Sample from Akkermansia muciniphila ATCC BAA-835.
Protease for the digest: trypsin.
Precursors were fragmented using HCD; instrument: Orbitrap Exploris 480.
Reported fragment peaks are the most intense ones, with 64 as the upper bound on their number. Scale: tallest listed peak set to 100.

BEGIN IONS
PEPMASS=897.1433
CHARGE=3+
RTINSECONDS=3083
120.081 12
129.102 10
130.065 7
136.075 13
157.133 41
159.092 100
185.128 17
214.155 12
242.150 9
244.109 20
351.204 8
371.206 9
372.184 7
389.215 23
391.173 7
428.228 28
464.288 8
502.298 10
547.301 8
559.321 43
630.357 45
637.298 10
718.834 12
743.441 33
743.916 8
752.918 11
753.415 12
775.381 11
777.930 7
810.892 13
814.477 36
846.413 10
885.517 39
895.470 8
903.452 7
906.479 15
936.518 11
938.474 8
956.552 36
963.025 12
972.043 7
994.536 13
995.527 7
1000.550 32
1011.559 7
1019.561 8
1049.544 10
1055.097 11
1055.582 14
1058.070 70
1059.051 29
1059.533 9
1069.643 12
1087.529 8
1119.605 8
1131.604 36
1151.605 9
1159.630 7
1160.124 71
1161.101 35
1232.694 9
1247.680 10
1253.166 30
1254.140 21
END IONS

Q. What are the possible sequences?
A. AIWGFN[Deamidated]GTERPGAVYLAAALAGLNQK
Match confidence: 0.99

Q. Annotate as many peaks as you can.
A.
389.22  y3
502.30  y4
559.32  y5
630.36  y6
743.44  y7
814.48  y8
885.52  y9
956.55  y10
1069.64  y11
1232.69  y12
972.04  y19^2
1000.55  y20^2
1058.07  y21^2
1131.60  y22^2
185.13  b2
371.21  b3
428.23  b4
810.89  b15^2
938.47  b18^2
129.10  y1-18
372.18  y3-17
963.03  y19-18^2
1049.54  y21-17^2
1151.61  y23-17^2
157.13  a2
242.15  internal-LAG
244.11  internal-WG
391.17  internal-WGF
120.08  imm(F)
136.08  imm(Y)
159.09  imm(W)

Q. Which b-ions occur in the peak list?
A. b2, b3, b4, b15 and b18.